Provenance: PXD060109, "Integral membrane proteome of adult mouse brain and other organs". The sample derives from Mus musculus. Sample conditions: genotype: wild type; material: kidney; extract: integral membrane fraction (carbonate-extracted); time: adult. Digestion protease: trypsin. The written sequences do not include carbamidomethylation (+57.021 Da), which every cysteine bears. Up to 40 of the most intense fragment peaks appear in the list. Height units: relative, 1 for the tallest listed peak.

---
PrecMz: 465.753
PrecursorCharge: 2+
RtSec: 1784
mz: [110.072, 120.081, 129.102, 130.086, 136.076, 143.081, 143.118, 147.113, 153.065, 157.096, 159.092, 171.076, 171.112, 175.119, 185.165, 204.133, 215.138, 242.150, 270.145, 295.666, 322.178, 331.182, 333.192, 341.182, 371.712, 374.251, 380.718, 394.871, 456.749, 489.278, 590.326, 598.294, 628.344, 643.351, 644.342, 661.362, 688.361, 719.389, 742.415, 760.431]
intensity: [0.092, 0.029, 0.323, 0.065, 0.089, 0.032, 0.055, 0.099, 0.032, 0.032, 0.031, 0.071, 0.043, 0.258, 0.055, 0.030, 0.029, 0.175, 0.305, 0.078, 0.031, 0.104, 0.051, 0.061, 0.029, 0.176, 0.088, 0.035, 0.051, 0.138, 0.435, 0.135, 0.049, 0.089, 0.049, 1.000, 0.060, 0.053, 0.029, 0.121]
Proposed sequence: [Formyl]-AAVATDAKR
Estimated confidence: 90%
Other possibilities: none close
Mods: formylation on the N-terminus
Elemental formula: C38H67N13O14
Theoretical neutral mass: 929.4930 Da
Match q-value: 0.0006
Protein: Glutathione hydrolase 1 proenzyme (Ggt1, Q60928)
Position in protein: 40-48
Order not shown by the fragments: A1-A2, A7-K8
Fragment assignments:
143.081 → a2
143.118 → int. AV-CO
153.065 → b2-H2O
171.076 → b2
171.112 → int. AV
175.119 → y1
242.150 → a3
270.145 → b3
295.666 → y5(2+)
322.178 → y6-H2O(2+)
331.182 → y6(2+)
341.182 → b4
371.712 → y7-H2O(2+)
374.251 → y3
380.718 → y7(2+)
456.749 → p-H2O(2+)
489.278 → y4
590.326 → y5
643.351 → y6-H2O
644.342 → y6-NH3
661.362 → y6
742.415 → y7-H2O
760.431 → y7